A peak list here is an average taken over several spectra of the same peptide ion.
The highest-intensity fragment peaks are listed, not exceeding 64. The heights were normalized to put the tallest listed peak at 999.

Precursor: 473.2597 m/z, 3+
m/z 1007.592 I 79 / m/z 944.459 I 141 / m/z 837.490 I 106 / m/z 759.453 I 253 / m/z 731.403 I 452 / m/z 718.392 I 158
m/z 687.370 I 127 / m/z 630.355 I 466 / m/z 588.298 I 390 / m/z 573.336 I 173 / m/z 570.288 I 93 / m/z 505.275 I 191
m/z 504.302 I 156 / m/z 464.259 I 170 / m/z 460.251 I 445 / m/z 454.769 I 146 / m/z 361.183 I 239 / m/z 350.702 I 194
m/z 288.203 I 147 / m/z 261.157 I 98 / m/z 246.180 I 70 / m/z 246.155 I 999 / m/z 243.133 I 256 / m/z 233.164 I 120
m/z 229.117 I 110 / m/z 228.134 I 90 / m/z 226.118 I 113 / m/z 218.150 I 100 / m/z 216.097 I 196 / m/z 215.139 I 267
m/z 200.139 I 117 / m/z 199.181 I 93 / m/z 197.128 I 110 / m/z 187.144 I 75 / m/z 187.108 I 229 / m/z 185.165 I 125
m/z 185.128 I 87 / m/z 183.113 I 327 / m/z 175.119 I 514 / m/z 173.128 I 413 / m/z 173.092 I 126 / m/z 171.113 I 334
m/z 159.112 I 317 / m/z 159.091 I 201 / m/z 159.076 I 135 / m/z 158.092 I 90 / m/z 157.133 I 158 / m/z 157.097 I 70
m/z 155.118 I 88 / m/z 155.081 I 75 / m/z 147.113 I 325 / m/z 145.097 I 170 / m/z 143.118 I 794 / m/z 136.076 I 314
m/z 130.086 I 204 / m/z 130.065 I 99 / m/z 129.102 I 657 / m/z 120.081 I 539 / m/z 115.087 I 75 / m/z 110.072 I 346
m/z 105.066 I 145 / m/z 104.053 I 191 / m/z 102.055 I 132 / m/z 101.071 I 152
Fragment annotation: {"158.092": "y1-NH3", "175.119": "y1", "226.118": "b2-H2O", "246.155": "y2", "361.183": "y3", "460.251": "y4", "570.288": "b6-H2O", "573.336": "y5", "588.298": "b6", "630.355": "y6", "687.370": "b7", "731.403": "y7"}
Plausible peptides:
* DKGSSLVTGIVDAR (98%)
PTMs: none
Matched intensity: 29%
Source protein: Apolipoprotein N-acyltransferase (lnt, P23930)
Location: 290-303

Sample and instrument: Biological source: Escherichia coli. Fragmentation by HCD.